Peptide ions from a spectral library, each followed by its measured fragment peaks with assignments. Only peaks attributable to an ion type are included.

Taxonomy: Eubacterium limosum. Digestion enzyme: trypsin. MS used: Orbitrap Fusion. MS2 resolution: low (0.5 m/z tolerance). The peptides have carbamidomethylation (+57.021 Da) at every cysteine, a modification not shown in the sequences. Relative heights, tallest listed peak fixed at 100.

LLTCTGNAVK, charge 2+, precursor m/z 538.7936
199.11 6 a2
227.11 10 b2
328.16 4 b3
425.83 20 y8^2
529.93 100 prec-18^2
749.32 7 y7
850.35 35 y8
851.32 14 y8+i
912.43 2 b9-18
930.40 3 b9
Probability correct: 99%

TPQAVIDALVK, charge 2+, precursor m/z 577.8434
398.28 34 b4
430.30 50 y4
479.18 26 b5-18 or y9^2
497.21 29 b5
527.23 72 y10^2
545.30 62 y5
546.48 19 y5+i
569.07 55 prec-18^2
610.34 19 b6
658.41 100 y6
659.40 31 y6+i
725.32 20 b7
757.42 89 y7
758.38 24 y7+i
828.47 80 y8
829.43 27 y8+i
956.59 43 y9
957.57 20 y9+i
Probability correct: 99%

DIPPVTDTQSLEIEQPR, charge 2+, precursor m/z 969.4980
529.34 4 y4
642.40 5 y5
771.40 4 y6
846.57 3 y15-18^2
855.38 100 y15^2
960.70 6 prec-18^2
1279.64 3 b12-17
1296.54 4 b12
1315.58 3 y11
1409.79 5 b13
1416.68 6 y12
1417.71 3 y12+i
1538.71 3 b14
1539.65 3 b14+i
1612.80 3 y14
1666.79 2 b15
Probability correct: 99%